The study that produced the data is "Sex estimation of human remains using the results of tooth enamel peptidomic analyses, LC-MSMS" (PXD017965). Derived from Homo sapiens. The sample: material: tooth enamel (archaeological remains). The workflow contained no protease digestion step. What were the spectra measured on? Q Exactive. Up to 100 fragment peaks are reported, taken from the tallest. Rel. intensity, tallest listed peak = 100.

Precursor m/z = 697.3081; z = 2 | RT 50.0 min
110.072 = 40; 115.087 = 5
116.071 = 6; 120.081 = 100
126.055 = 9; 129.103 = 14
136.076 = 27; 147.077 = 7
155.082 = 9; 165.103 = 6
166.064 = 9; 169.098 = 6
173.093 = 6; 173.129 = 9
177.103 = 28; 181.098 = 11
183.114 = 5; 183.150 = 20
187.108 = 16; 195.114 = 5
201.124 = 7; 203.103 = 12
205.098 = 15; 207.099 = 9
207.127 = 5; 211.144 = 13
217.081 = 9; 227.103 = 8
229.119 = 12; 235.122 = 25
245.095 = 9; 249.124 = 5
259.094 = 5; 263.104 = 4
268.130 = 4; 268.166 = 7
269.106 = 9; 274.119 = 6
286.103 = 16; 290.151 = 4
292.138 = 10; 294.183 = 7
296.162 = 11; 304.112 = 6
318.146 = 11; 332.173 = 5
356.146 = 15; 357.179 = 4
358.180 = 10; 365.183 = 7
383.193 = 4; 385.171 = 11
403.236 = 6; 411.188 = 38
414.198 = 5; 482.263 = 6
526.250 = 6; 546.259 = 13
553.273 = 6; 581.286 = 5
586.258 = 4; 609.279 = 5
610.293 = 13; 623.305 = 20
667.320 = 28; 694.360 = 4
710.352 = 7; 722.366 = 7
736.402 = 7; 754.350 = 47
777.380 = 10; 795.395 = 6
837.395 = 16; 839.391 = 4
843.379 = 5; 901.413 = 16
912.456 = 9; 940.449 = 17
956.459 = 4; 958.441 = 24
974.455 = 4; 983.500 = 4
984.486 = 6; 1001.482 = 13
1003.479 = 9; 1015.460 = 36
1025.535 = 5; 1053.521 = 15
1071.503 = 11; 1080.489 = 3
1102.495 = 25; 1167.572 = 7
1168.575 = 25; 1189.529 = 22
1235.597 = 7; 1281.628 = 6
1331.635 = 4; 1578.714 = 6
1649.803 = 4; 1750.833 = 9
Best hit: GFSSGGFSGGSFSRG (near certain)
Monoisotopic mass: 1392.6058 Da
Species: Homo sapiens
Neutral mass: 1392.602 Da
Order not fixed by the main ion series: G1-F2, S11-G15
Peak annotations: 120.08 imm. F, 177.10 a2, 205.10 b2, 274.12 b3-H2O, 553.27 y5, 586.26 y13-H2O^2+, 610.29 y6, 667.32 y7, 754.35 y8, 901.41 y9, 958.44 y10, 1015.46 y11, 1102.50 y12, 1189.53 y13